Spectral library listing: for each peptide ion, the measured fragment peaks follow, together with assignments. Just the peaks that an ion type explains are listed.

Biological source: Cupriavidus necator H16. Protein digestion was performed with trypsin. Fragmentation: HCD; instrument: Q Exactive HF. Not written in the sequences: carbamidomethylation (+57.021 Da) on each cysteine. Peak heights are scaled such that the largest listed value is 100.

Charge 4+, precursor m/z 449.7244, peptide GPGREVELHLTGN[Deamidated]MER
127.087 [65][a(2)] 155.081 [17][b(2)]
175.119 [50][y(1)] 201.124 [32][int. EV-CO]
229.118 [21][int. EV] 251.150 [20][int. LH]
397.219 [45][b(11) 3+] 435.202 [79][y(3)]
435.470 [25][y(15) 4+] 435.720 [19][y(15) 4+ iso1]
479.725 [21][y(8) 2+] 488.254 [41][b(9) 2+]
536.264 [12][y(9) 2+] 544.795 [11][b(10) 2+]
547.939 [69][y(14) 3+] 550.229 [26][y(4)]
607.250 [72][y(5)] 681.337 [41][b(13) 2+]
708.298 [100][y(6)] 725.358 [15][b(7)]
838.442 [33][b(8)]
Match confidence: confident

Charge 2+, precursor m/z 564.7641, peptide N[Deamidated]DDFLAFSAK
84.081 [11][immonium K-NH3] 86.097 [84][immonium L/I]
88.040 [17][a(1)] 120.081 [67][immonium F]
129.102 [20][y(1)-H2O] 130.086 [11][y(1)-NH3]
147.113 [32][y(1)] 159.076 [7][int. SA]
191.118 [9][int. AF-CO] 200.140 [7][y(2)-H2O]
203.067 [35][a(2)] 218.150 [24][y(2)]
219.113 [7][int. AF] 231.061 [89][b(2)]
233.165 [6][int. FL-CO] 235.108 [25][int. FS]
261.160 [6][int. FL] 263.103 [16][int. DF]
287.173 [7][y(3)-H2O] 288.134 [9][int. AFS-H2O]
305.182 [53][y(3)] 306.145 [7][int. AFS]
328.078 [7][b(3)-H2O] 332.197 [8][int. FLA]
346.088 [100][b(3)] 376.187 [13][int. DFL]
378.128 [6][int. DDF] 447.223 [9][int. DFLA]
452.250 [44][y(4)] 465.162 [19][a(4)]
493.156 [17][b(4)] 523.288 [97][y(5)]
636.372 [95][y(6)] 783.440 [38][y(7)]
898.467 [41][y(8)] 1013.495 [9][y(9)]
Match confidence: confident

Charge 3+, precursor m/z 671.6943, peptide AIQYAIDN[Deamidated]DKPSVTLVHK
147.113 [15][y(1)] 157.134 [100][a(2)]
185.129 [38][b(2)] 235.108 [10][int. YA]
242.150 [7][int. IQ] 264.135 [12][int. QY-CO]
266.162 [14][y(2)-H2O] 284.172 [29][y(2)]
292.129 [12][int. QY] 313.187 [36][b(3)]
346.089 [7][int. DN[Deamidated]D] 363.166 [13][int. QYA]
383.240 [8][y(3)] 440.766 [9][y(8) 2+]
459.222 [5][b(4)-NH3] 476.250 [8][b(4)]
504.814 [8][y(9) 2+] 547.288 [6][b(5)]
562.327 [18][y(10) 2+] 597.370 [10][y(5)]
619.841 [26][y(11) 2+] 677.354 [35][y(12) 2+]
733.896 [21][y(13) 2+] 769.415 [33][y(14) 2+]
783.474 [6][y(7)] 841.938 [7][y(15)-H2O 2+]
850.946 [41][y(15) 2+] 862.514 [5][y(8)-H2O]
880.525 [49][y(8)] 905.972 [10][y(16)-H2O 2+]
906.465 [30][y(16)-NH3 2+] 914.976 [10][y(16) 2+]
915.478 [15][y(16) 2+ iso1] 1008.619 [10][y(9)]
1123.649 [15][y(10)] 1238.674 [11][y(11)]
1353.699 [12][y(12)]
Match confidence: confident

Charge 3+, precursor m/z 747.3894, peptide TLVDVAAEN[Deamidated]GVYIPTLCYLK
171.113 [5][int. VA] 187.144 [22][a(2)]
199.108 [3][int. PT] 215.103 [3][int. VD]
215.139 [18][b(2)] 272.124 [3][int. AAE]
314.207 [3][b(3)] 411.223 [4][b(4)-H2O]
423.261 [4][y(3)] 429.235 [7][b(4)]
437.185 [3][int. LCY] 447.741 [26][y(7) 2+]
472.223 [3][int. PTLC] 510.292 [4][b(5)-H2O]
528.304 [4][b(5)] 581.330 [4][b(6)-H2O]
583.291 [8][y(4)] 599.340 [4][b(6)]
635.285 [5][int. PTLCY] 652.368 [3][b(7)-H2O]
670.378 [4][b(7)] 696.374 [7][y(5)]
781.409 [3][b(8)-H2O] 797.423 [9][y(6)]
799.419 [7][b(8)] 876.466 [4][y(7)-H2O]
894.475 [100][y(7)] 971.467 [12][b(10)]
1007.559 [9][y(8)] 1042.545 [3][a(11)]
1052.520 [3][b(11)-H2O] 1070.533 [8][b(11)]
1170.623 [15][y(9)]
Match confidence: fairly confident